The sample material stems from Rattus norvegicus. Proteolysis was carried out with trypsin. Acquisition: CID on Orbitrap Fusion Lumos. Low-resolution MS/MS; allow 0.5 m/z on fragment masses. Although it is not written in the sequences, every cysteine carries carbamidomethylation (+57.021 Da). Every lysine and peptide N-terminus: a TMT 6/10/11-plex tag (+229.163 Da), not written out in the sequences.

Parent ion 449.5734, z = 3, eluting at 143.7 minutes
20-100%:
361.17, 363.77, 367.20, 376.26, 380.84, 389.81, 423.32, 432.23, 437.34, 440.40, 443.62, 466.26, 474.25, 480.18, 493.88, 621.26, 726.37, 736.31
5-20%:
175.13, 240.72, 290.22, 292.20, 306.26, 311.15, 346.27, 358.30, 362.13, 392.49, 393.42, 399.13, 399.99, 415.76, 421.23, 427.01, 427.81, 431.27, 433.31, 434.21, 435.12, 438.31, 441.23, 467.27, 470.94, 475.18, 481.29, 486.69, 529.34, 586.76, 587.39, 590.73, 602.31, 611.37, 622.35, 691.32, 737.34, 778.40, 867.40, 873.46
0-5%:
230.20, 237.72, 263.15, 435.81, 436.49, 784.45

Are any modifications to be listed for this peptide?
None.

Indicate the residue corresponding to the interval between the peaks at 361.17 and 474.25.
Observed difference: 113.08. Matching residue: leucine or isoleucine (L/I). Residue mass: 113.08.

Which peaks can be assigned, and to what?
b(4)^2+ = 363.77, b(2) = 480.18, y(3) = 361.17, b(5)^2+ = 437.34, y(4) = 474.25, y(6) = 736.31, precursor-H2O^3+ = 443.62, y(5) = 621.26, b(1) = 367.20, b(6)^2+ = 493.88, b(4) = 726.37, b(3)^2+ = 306.26, b(5) = 873.46, y(7)^2+ = 434.21, y(6) iso1 = 737.34, b(2)^2+ = 240.72, y(5)^2+ = 311.15, b(8)^2+ = 586.76, y(5) iso1 = 622.35, b(2) iso1 = 481.29, y(4) iso1 = 475.18, y(1) = 175.13, y(3) iso1 = 362.13, y(2) = 290.22, b(3) = 611.37, y(7) = 867.40, b(7)^2+ = 529.34, y(4)^2+ = 237.72

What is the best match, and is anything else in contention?
HLMDFLADR - 0.99

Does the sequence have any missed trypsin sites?
None present.

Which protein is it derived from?
Complement component 1 Q subcomponent-binding protein, mitochondrial (C1qbp, O35796), residues 235 to 243.

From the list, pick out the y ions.
y1, y2, y3, y4, y5, y6 and y7.

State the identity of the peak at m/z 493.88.
Assignment for m/z 493.88: b(6)^2+, i.e. the first 6 residues (HLMDFL), charge 2+.